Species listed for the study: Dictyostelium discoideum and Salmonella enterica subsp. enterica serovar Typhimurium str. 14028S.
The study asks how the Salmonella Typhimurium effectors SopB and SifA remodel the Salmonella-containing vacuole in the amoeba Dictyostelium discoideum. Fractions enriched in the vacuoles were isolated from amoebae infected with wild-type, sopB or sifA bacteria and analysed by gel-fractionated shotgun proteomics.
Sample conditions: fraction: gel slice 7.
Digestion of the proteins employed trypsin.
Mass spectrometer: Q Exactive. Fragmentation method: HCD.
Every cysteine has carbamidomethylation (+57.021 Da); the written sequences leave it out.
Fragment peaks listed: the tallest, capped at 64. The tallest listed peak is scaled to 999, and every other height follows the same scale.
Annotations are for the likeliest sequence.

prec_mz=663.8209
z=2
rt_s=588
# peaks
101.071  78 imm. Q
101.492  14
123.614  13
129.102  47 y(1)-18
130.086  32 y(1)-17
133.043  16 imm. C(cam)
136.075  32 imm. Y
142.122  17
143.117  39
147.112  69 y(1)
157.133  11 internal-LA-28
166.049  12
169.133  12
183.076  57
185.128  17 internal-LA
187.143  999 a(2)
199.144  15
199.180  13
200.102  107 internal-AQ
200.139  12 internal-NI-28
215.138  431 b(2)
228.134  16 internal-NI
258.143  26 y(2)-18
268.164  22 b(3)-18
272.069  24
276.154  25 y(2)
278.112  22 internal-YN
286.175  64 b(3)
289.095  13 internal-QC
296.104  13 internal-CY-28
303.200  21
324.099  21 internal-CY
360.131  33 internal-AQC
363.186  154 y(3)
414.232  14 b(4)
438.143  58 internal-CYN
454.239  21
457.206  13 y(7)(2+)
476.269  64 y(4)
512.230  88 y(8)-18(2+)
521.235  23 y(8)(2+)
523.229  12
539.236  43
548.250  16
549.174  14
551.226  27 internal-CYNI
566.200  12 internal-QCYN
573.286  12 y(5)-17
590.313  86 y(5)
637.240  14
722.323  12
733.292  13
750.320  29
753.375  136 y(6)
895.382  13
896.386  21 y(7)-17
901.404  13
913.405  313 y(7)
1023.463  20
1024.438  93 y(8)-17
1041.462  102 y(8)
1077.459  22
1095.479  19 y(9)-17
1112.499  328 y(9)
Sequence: TLAQCYNISEK
Reliability: very high, 99%
Could also be: none close
Elemental formula: C56H91N15O20S
Calculated mass: 1325.6286 Da
Precursor error: -1.0 ppm
Matched intensity: 88%
Bonds covered: 9 of 10
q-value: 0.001
From protein: TatD-related DNAse (DDB_G0269630, Q55DK1)
Measured neutral mass: 1325.627 Da
Order not fixed by the main ion series: T1-L2